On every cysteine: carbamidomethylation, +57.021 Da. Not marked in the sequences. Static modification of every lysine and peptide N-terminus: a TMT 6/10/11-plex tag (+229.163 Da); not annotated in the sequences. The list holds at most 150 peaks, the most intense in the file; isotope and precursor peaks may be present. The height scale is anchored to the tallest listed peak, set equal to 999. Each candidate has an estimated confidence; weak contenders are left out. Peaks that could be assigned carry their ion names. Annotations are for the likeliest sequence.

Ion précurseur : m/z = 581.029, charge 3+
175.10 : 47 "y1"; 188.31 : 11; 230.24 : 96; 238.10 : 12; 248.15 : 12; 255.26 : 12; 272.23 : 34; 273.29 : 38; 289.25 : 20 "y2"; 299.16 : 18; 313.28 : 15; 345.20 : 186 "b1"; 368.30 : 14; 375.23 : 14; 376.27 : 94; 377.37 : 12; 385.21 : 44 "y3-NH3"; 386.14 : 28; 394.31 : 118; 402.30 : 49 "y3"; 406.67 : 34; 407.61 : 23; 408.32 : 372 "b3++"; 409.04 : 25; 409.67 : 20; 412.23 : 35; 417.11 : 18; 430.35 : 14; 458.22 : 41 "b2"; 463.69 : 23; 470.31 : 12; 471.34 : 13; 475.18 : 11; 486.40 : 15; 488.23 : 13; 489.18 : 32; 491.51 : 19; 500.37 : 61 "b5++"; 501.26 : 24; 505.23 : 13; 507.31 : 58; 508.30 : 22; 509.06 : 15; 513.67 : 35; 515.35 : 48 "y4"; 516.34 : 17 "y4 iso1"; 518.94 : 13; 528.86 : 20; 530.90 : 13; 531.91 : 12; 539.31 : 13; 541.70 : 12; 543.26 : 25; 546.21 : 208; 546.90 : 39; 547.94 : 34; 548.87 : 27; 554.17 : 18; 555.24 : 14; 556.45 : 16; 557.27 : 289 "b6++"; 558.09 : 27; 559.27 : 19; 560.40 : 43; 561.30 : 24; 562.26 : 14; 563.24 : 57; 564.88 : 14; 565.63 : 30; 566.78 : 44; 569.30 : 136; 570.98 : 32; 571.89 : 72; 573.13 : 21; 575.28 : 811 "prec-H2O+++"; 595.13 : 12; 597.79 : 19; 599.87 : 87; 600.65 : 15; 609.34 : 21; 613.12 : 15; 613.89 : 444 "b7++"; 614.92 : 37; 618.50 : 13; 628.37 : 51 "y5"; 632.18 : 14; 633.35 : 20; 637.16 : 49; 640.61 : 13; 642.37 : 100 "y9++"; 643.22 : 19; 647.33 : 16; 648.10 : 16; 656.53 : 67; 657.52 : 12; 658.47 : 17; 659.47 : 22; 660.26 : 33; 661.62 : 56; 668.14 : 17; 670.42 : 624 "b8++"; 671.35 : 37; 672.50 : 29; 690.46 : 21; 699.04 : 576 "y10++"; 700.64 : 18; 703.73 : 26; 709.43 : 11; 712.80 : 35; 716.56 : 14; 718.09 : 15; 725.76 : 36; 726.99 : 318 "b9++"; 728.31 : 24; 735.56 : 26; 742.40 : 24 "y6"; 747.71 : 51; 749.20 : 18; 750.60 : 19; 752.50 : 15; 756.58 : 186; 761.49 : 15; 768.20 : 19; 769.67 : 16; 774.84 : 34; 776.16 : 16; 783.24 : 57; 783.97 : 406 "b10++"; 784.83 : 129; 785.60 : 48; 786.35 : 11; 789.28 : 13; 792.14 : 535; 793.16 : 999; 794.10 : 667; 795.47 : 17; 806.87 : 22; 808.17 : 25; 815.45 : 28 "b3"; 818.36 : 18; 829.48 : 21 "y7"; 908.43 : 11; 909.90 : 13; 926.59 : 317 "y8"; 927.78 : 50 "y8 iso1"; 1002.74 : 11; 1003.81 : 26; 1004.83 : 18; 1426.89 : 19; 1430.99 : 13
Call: DLKPSNLLLNR
Chance of being right: 99%
Monoisotopic mass: 1740.0663 Da
Matched intensity: 45%
Bond coverage: 10 of 10
Observed mass: 1740.065 Da

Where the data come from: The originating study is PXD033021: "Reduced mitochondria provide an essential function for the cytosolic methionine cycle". The sample is from Paratrimastix pyriformis. Cleaved with trypsin. The fragmentation method was CID, and the measurements were made on Orbitrap Fusion. Expect fragment mass errors of up to 0.5 m/z.